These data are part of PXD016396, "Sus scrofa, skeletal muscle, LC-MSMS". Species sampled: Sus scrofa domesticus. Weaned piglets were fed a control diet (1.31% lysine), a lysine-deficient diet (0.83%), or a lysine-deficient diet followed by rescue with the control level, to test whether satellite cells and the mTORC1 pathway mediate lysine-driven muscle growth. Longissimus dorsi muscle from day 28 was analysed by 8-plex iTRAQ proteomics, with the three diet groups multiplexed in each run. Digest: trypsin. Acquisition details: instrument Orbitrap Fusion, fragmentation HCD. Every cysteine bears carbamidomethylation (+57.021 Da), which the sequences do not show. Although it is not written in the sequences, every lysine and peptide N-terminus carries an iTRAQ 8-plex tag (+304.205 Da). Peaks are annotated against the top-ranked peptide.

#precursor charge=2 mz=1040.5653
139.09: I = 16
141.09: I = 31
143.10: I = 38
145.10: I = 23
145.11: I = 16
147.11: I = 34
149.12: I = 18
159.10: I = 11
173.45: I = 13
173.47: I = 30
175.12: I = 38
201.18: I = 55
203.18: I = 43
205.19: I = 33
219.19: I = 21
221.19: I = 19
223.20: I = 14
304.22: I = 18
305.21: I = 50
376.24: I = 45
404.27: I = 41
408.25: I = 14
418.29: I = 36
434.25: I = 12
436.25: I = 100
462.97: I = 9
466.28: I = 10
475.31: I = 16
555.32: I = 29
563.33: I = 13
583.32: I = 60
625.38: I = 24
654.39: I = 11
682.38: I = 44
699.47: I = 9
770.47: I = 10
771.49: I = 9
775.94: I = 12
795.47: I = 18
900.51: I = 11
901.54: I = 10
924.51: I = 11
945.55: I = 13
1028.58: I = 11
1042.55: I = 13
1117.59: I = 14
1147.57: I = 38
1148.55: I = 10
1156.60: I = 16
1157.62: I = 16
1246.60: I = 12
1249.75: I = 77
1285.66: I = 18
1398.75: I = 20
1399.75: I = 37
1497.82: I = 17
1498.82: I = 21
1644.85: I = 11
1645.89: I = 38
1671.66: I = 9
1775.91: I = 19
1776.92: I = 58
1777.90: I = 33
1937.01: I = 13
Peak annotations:
175.12  y1
408.25  a1
436.25  b1
555.32  a2
583.32  b2
654.39  a3
682.38  b3
770.47  y3
795.47  b4
924.51  b5
1028.58  y5
1156.60  y6
1285.66  y7
1398.75  y8
1497.82  y9
1498.82  y9 M+1
1644.85  y10
Hits:
#1 MFVLEQEEYKR (0.99)
Molecular formula: C80[13C]14H150N22[15N]2O26S
Precursor error: -5.9 ppm
Share of listed intensity explained: 28%
Bond coverage: 8 of 10
Neutral mass: 2079.116 Da
Cleavage: one end was not made by the enzyme
Order taken from the database: Y9-K10